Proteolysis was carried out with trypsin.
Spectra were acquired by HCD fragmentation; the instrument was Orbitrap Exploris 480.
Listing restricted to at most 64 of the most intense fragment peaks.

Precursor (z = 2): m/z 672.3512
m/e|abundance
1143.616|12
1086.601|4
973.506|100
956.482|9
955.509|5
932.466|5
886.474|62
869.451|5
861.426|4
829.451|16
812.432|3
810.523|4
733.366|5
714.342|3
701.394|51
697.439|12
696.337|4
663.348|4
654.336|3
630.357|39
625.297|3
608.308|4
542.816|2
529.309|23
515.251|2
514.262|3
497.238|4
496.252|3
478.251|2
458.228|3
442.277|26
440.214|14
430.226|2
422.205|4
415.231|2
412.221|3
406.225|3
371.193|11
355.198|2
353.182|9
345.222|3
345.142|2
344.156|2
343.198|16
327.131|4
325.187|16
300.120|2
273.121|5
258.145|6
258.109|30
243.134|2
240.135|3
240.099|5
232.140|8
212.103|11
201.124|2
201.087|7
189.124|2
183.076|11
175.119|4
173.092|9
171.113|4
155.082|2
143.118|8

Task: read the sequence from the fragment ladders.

The uncharged mass of the precursor at m/z 672.3512 (2+) is 1342.688 Da.

From a start of water plus a proton (19.018), the y ions read from the C-terminal end:
y1 175.119: +156.101 = R
y2 232.140: +57.021 = G
y3 345.222: +113.082 = L/I
y4 442.277: +97.055 = P
y5 529.309: +87.032 = S
y6 630.357: +101.048 = T
y7 701.394: +71.037 = A
y8 829.451: +128.057 = Q
y9 886.474: +57.023 = G
y10 973.506: +87.032 = S
y12 1143.616: +170.110 = maybe A + V, or G + L/I; order not shown
MH+ minus the last y ion: 200.08 = maybe A + E; order not shown

Reading the b ions from the N-terminus, with a proton (1.007) as the start:
b2 201.087: +200.080 = maybe A + E; order not shown
b3 258.109: +57.022 = G
b4 371.193: +113.084 = L/I
b5 458.228: +87.035 = S
b6 515.251: +57.023 = G
b8 714.342: +199.091 = maybe A + Q; order not shown

What the steps support is {200.080}GLSGQATSPLGR; they leave the rest open. L stands for leucine or isoleucine, which have the same mass.

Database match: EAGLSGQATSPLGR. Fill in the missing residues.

- EA: calculated 200.080, observed 200.080
Peptide mass: 1342.684 Da (calculated).

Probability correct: 0.99
Matched peaks: 143.118 [int GL-CO], 171.113 [int GL], 173.092 [a2], 175.119 [y1], 183.076 [b2-H2O], 201.087 [b2], 201.124 [int LS], 232.140 [y2], 240.099 [b3-H2O], 240.135 [int GLS-H2O], 258.109 [b3], 258.145 [int GLS], 273.121 [int SGQ], 343.198 [a4], 344.156 [int SGQA], 345.222 [y3], 353.182 [b4-H2O], 355.198 [int SPLG], 371.193 [b4], 406.225 [y8-H2O(2+)], 415.231 [y8(2+)], 430.226 [a5], 440.214 [b5-H2O], 442.277 [y4], 458.228 [b5], 478.251 [y10-H2O(2+)], 497.238 [b6-H2O], 515.251 [b6], 529.309 [y5], 625.297 [b7-H2O], 630.357 [y6], 663.348 [prec-H2O(2+)], 696.337 [b8-H2O], 701.394 [y7], 714.342 [b8], 812.432 [y8-NH3], 829.451 [y8], 869.451 [y9-NH3], 886.474 [y9], 956.482 [y10-NH3], 973.506 [y10], 1143.616 [y12]